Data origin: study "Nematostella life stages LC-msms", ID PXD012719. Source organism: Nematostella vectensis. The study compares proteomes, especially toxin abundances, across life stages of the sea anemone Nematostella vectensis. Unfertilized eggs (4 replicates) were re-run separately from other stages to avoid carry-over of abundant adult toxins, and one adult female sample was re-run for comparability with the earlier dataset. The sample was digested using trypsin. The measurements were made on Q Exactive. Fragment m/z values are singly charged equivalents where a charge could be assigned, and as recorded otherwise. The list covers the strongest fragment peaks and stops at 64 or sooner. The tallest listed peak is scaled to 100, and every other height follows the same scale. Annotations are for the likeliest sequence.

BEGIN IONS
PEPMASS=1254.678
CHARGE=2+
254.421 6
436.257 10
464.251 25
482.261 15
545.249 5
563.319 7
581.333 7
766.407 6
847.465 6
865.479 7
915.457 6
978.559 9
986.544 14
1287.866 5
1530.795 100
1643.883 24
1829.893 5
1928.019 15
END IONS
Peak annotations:
986.544	y8+
1530.795	y12+
1643.883	y13+
1928.019	y16+
482.261	b5+
581.333	b6+
766.407	b8+
865.479	b9+
978.559	b10+
464.251	b5-H2O+
563.319	b6-H2O+
847.465	b9-H2O+
545.249	int(PWNF)
Peptide candidates: {"EPVGVVGQVIPWNFPLLMQAWK": "90%"}
Elemental formula: C121H182N28O28S
Explained intensity: 89%
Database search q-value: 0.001
Neutral mass: 2507.341 Da
Cleavage: one end was not made by the enzyme